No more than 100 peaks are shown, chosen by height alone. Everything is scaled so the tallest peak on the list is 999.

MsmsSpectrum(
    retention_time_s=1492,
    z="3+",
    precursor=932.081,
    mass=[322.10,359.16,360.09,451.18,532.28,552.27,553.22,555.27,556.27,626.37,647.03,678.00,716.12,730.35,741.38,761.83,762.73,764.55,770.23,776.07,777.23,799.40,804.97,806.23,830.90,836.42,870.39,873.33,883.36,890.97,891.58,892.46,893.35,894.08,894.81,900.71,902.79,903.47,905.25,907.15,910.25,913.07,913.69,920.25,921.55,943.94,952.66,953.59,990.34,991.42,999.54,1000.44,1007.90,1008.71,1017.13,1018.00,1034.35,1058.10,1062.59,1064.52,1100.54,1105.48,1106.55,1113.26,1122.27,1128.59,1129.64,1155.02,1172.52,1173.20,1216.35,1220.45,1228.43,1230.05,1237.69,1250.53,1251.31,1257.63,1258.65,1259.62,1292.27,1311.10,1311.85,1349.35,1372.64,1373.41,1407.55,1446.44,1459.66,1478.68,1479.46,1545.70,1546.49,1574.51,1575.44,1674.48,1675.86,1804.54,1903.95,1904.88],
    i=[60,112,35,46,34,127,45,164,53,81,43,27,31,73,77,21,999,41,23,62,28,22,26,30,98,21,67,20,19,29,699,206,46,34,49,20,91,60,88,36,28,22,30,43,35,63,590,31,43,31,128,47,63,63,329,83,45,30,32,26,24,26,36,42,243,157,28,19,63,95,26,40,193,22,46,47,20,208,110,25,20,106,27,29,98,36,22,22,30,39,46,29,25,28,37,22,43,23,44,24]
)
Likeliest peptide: (tmt)-EPVADEEEEDSDDDVEPITEFR [very high, 99%]
Molecular formula: C114[13C]4H177N26[15N]O51; Protein match: Methylosome subunit pICln (CLNS1A, P54105); Position in protein: 92-113; Stretches of unproven order: P2-V3, P17-I18, E20-R22
What each peak is: 359.16 is b1; 360.09 is b1 M+1; 451.18 is y3; 552.27 is y4; 553.22 is y4 M+1; 555.27 is b3; 556.27 is b3 M+1; 626.37 is b4; 730.35 is b11²⁺; 741.38 is b5; 870.39 is b6; 891.58 is y7; 892.46 is y7 M+1; 902.79 is b14²⁺; 952.66 is b15²⁺; 999.54 is b7; 1000.44 is b7 M+1; 1017.13 is b16²⁺; 1100.54 is a8; 1105.48 is y9; 1122.27 is b18²⁺; 1128.59 is b8; 1129.64 is b8 M+1; 1172.52 is b19²⁺; 1228.43 is b20-H2O²⁺ or b20-NH3²⁺; 1257.63 is b9; 1258.65 is b9 M+1; 1372.64 is b10; 1459.66 is b11; 1903.95 is b15; 1904.88 is b15 M+1

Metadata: The sample originates from Homo sapiens. Conditions of this sample: material: cell line lysate. Proteins were proteolysed with trypsin. Instrument used: Orbitrap Fusion. Fragmentation used: CID. Fragment m/z values are accurate only to about 0.5.